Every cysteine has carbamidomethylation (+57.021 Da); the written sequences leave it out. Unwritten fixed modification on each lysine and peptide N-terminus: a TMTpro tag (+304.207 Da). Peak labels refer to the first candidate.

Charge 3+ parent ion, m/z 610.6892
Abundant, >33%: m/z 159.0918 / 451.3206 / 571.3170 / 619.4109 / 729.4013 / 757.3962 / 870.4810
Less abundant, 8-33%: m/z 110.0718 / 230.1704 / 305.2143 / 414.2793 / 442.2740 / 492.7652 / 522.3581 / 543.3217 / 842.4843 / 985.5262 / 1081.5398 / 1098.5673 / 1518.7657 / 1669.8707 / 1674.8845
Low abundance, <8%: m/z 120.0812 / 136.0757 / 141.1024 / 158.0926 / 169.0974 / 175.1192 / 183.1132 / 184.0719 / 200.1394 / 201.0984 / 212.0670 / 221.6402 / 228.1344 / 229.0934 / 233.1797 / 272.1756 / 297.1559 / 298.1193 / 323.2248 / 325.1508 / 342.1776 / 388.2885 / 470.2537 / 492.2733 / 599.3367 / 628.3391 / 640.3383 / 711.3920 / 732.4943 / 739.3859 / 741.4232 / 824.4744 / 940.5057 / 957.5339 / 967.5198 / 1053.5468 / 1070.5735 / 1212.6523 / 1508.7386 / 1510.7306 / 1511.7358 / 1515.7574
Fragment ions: 451.3206: y1 +K, 522.3581: y2 +A, 619.4109: y3 +P, 732.4943: y4 +L, 442.2740: b1 +H, 221.6402: b1^2, 571.3170: b2 +E, 757.3962: b3 +W, 870.4810: b4 +L, 492.7652: b5^2 +N, 1098.5673: b6 +N, 739.3859: b3-18, 1081.5398: b6-17, 414.2793: a1, 543.3217: a2, 729.4013: a3, 842.4843: a4, 1070.5735: a6, 141.1024: internal PA-28, 169.0974: internal PA, 200.1394: internal LN-28, 201.0984: internal NN-28, 228.1344: internal LN, 229.0934: internal NN, 342.1776: internal LNN, 110.0718: immonium H, 159.0918: immonium W, 305.2143: intact tag
Best match: HEWLNNLPAK
Confidence: very strong
Other candidates: none
Chemical formula: C72[13C]14H134N18[15N]4O21
Share of listed intensity explained: 78%
Bonds covered: 9 of 9
Source protein: Myosin light chain kinase 3 (MYLK3, Q32MK0)
Species: Homo sapiens
Order not fixed by the main ion series: none

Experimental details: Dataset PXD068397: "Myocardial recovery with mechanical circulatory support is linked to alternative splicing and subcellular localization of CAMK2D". The sample derives from Homo sapiens. The digesting enzyme was trypsin. Acquired on Q Exactive HF-X. These are deconvoluted peaks, so an ion of higher charge, the precursor included, can appear at its 1+ m/z.